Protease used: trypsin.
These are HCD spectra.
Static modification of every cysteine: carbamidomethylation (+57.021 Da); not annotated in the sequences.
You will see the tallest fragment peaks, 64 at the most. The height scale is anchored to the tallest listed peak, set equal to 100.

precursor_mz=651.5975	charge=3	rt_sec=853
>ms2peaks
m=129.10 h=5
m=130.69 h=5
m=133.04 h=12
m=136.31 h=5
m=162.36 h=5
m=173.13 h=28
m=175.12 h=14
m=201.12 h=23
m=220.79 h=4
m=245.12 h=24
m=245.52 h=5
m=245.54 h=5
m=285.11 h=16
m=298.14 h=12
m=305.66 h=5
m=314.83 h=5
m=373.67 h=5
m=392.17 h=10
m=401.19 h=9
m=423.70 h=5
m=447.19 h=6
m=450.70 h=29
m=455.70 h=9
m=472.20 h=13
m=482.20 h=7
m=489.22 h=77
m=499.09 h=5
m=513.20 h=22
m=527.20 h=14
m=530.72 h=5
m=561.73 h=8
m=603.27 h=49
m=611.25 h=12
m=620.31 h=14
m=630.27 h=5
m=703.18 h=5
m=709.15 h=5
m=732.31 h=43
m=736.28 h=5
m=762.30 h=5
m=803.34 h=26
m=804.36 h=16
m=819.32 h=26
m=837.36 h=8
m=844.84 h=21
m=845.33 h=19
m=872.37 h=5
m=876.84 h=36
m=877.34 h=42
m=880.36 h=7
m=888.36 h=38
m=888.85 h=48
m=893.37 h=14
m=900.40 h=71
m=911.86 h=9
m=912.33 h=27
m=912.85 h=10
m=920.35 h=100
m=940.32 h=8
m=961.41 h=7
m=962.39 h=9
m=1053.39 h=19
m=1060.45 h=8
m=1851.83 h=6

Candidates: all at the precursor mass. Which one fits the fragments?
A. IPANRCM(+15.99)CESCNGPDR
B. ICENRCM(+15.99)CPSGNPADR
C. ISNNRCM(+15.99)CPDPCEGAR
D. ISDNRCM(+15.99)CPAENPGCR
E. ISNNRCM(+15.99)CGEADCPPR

D

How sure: 99%
Peaks accounted for: [(133.04, "immonium C(cam)"), (173.13, "a2"), (175.12, "y1"), (201.12, "b2"), (245.12, "y4++"), (298.14, "b3-H2O"), (373.67, "b6++"), (392.17, "y3"), (447.19, "b7++"), (450.70, "y8++"), (472.20, "y4-NH3"), (489.22, "y4"), (527.20, "b8++"), (530.72, "y9++"), (603.27, "y5"), (611.25, "b10++"), (630.27, "prec-CH4SO+++"), (732.31, "y6"), (762.30, "y12++"), (803.34, "y7"), (819.32, "y13++"), (844.84, "y14-CH4SO++"), (876.84, "y14++"), (877.34, "y14++ 13C"), (888.36, "y15-CH4SO++"), (888.85, "y15-CH4SO++ 13C"), (893.37, "b7"), (900.40, "y8"), (920.35, "y15++"), (1053.39, "b8")]